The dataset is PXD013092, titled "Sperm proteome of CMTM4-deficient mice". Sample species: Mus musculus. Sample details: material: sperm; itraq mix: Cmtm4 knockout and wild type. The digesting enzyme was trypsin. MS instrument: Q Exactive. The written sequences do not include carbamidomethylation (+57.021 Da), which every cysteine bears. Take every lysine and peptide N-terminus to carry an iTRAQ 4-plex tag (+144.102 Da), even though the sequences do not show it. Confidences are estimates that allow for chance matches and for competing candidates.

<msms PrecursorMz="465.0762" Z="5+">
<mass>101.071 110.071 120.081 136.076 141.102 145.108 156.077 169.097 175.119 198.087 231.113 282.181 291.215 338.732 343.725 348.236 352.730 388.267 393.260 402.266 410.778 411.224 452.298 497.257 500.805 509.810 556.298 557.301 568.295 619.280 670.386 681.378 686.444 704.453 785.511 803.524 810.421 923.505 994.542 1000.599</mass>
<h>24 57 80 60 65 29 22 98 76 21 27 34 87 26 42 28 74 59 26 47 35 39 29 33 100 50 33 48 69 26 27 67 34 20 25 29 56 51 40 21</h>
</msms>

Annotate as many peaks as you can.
{"175.119": "y1", "497.257": "y4", "568.295": "y5", "681.378": "y6", "810.421": "y7", "923.505": "y8", "994.542": "y9", "704.453": "b4", "352.730": "b4++", "803.524": "b5", "402.266": "b5++", "509.810": "b7++", "686.444": "b4-H2O", "343.725": "b4-H2O++", "785.511": "b5-H2O", "393.260": "b5-H2O++", "1000.599": "b7-H2O", "500.805": "b7-H2O++", "141.102": "int(PA-CO)", "169.097": "int(PA)", "282.181": "int(PAL)", "411.224": "int(PALE)", "101.071": "imm. Q", "110.071": "imm. H", "145.108": "intact tag"}

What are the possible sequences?
KISSVQSIVPALEIANAHR
Estimated confidence: 98%

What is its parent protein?
60 kDa heat shock protein, mitochondrial (Hspd1, P63038), residues 250 to 268.

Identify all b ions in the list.
b4, b5 and b7.

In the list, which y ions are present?
y1, y4, y5, y6, y7, y8 and y9.